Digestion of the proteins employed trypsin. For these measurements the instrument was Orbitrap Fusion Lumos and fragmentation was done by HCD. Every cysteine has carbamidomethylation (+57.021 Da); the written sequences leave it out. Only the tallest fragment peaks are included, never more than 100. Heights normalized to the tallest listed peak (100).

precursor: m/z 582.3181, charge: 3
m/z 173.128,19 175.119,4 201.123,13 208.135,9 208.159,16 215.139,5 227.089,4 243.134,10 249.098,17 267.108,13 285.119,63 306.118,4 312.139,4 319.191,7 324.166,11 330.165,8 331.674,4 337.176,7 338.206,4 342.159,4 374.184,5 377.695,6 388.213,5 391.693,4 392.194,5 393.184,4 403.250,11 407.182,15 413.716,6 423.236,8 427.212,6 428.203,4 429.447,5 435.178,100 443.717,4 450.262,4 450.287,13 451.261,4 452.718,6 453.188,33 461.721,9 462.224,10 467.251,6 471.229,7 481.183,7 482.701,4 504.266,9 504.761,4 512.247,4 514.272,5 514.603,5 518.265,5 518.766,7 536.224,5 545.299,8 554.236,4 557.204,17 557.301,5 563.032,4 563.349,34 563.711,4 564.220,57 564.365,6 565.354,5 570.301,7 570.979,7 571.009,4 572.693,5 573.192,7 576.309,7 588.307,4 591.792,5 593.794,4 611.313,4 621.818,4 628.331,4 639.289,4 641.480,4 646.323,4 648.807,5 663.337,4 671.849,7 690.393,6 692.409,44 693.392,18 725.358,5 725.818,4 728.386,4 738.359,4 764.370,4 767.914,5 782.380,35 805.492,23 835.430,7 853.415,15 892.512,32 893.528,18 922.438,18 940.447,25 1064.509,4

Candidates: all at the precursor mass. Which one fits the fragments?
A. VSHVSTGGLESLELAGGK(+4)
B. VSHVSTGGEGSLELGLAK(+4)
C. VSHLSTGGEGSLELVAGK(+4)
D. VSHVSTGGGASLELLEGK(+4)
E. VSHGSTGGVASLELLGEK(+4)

The answer is D. The number of matched b and y ions is 5 for A, 4 for B, 2 for C, 15 for D and 13 for E.

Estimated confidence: high, 99%
Ion assignments: 208.16 -> y2, 319.19 -> y3-H2O, 324.17 -> b3, 330.17 -> int(SLE), 391.69 -> b9²⁺, 403.25 -> y7²⁺, 423.24 -> b4, 427.21 -> b10²⁺, 450.29 -> y4, 461.72 -> b11-H2O²⁺, 462.22 -> b11-H2O²⁺+i, 518.27 -> b12-H2O²⁺, 518.77 -> b12-H2O²⁺+i, 576.31 -> p-H2O³⁺, 591.79 -> b13²⁺, 611.31 -> b6, 692.41 -> y6, 725.36 -> b8, 764.37 -> b9-H2O, 782.38 -> b9, 805.49 -> y7, 853.42 -> b10, 922.44 -> b11-H2O, 940.45 -> b11